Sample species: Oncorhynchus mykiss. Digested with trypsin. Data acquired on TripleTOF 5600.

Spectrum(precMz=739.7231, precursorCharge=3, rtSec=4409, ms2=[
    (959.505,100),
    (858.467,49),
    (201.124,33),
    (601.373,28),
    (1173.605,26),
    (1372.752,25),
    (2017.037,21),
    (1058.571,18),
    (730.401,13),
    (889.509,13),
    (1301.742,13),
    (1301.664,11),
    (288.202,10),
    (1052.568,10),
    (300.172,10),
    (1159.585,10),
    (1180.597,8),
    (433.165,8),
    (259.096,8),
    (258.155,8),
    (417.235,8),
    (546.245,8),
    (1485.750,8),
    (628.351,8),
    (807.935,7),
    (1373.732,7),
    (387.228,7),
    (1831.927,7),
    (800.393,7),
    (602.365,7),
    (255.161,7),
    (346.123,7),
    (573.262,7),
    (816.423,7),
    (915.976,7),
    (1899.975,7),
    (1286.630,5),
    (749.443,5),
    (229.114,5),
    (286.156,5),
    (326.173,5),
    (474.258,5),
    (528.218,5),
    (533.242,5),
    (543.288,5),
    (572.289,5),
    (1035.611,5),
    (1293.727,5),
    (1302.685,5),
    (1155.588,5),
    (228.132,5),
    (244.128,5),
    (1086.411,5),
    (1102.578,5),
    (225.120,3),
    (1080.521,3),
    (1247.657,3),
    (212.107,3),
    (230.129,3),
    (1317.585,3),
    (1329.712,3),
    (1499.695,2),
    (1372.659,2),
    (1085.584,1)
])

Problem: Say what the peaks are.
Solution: {"y5": 601.373, "y6": 730.401, "y8": 858.467, "y9": 959.505, "y10": 1058.571, "y11": 1173.605, "y13": 1372.752, "y15 2+": 807.935, "y17 2+": 915.976, "y19": 2017.037, "b2": 201.124, "b4": 387.228, "b5": 474.258, "b11": 1159.585, "y2-H2O": 286.156, "y11-H2O": 1155.588, "y18-H2O": 1899.975, "b16-NH3 2+": 800.393, "internal KD": 244.128, "internal SEE": 346.123}

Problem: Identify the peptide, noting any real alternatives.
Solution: SLVSSEELAKDVTGAEALLER (very strong)

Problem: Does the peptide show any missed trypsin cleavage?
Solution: Number missed: 1, directly after K10.

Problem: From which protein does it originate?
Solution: Spectrin alpha chain, non-erythrocytic 1 (A0A8C7S6A5), residues 1341 to 1361 (not unique: other genes encoding it, 3).

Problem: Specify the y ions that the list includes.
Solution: y5, y6, y8, y9, y10, y11, y13, y15, y17 and y19.